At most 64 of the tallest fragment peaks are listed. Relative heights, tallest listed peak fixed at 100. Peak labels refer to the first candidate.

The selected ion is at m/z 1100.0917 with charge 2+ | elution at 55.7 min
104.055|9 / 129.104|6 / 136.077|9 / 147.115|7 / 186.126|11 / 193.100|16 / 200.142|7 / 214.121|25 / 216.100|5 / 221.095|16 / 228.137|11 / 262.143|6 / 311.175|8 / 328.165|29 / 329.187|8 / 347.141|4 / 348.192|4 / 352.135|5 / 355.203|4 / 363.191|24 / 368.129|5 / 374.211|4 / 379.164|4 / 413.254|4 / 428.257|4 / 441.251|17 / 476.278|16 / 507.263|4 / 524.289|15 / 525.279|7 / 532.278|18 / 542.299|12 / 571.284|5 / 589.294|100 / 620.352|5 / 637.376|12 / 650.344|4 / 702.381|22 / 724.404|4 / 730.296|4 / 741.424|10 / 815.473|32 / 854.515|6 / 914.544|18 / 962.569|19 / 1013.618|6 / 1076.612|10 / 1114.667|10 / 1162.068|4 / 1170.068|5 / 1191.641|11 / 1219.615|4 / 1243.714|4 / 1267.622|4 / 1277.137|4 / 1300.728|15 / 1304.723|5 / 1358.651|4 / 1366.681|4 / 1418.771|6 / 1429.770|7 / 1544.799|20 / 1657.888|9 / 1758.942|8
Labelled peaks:
129.104: y1-H2O
147.115: y1
186.126: a2
200.142: NL-CO internal
214.121: b2
228.137: NL internal
311.175: NLT-H2O internal
328.165: b3
329.187: NLT internal
348.192: y4
355.203: IGPS internal
413.254: a4
428.257: VNLT internal
441.251: b4
524.289: b5-H2O
532.278: y6
542.299: b5
637.376: b6-H2O
702.381: y8
815.473: y9
914.544: y10
1013.618: y11
1114.667: y12
1243.714: y13
1267.622: b12-H2O
1300.728: y14
1429.770: y15
1544.799: y16
1657.888: y17
1758.942: y18
Best candidate: NVNLTIDEGETVVLIGPSGSGK [almost certain, 99%]
Modifications: none
Formula: C94H159N25O35
Monoisotopic mass: 2198.1430 Da
Precursor error: +11.7 ppm
Share of listed intensity explained: 51%
Bonds covered: 16 of 21
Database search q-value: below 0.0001
Measured neutral mass: 2198.169 Da

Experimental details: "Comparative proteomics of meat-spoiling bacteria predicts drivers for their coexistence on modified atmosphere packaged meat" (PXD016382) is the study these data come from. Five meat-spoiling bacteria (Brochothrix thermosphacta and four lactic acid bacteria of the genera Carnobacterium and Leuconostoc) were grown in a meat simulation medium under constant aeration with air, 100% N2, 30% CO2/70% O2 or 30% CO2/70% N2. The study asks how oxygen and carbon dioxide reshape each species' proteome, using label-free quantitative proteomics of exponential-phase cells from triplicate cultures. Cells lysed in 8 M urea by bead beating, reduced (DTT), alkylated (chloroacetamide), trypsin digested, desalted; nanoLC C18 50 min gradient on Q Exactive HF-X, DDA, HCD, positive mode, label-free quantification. The sample: material: bacterial cells; medium: meat simulation medium; time: exponential growth phase. Protein digestion was performed with trypsin. Spectra were acquired by HCD fragmentation; the instrument was Q Exactive HF-X.